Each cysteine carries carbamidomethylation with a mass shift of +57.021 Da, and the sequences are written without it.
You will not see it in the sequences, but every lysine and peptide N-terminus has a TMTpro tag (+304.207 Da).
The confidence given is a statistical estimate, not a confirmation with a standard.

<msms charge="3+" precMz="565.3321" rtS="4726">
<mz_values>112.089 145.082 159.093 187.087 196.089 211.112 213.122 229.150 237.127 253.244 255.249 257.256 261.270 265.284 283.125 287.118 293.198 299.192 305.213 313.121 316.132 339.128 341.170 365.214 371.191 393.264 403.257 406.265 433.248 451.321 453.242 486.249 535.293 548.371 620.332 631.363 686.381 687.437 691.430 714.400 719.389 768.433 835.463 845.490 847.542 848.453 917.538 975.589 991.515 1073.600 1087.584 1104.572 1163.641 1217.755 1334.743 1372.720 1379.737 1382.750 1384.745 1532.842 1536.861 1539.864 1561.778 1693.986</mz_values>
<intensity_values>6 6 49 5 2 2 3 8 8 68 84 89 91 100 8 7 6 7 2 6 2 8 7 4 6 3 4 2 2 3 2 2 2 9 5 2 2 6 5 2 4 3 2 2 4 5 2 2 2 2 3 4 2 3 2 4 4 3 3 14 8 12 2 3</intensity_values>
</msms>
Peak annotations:
y1 +K	451.321
y2 +P	548.371
y6	975.589
b2 +EW	620.332
b4 +VE	848.453
y3-NH3	687.437
a1	406.265
p	1693.986
imm(W)	159.093
whole tag	305.213
Possible sequences:
- EWVEAARPK: 90%
Molecular formula: C65[13C]14H126N16[15N]4O20
Monoisotopic mass: 1692.9808 Da
Mass error: -3.8 ppm
Explained intensity: 12%
Bond coverage: 5 of 8

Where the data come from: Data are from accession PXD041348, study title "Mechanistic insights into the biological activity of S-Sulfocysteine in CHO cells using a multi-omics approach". Sample origin: Cricetulus griseus. Conditions of this sample: run type: fraction series; strain: CHO-K1 GS; material: cells; extract: tryptic peptides, high pH reversed-phase fraction; fraction: fraction 3. Protease: trypsin. MS instrument: timsTOF Pro.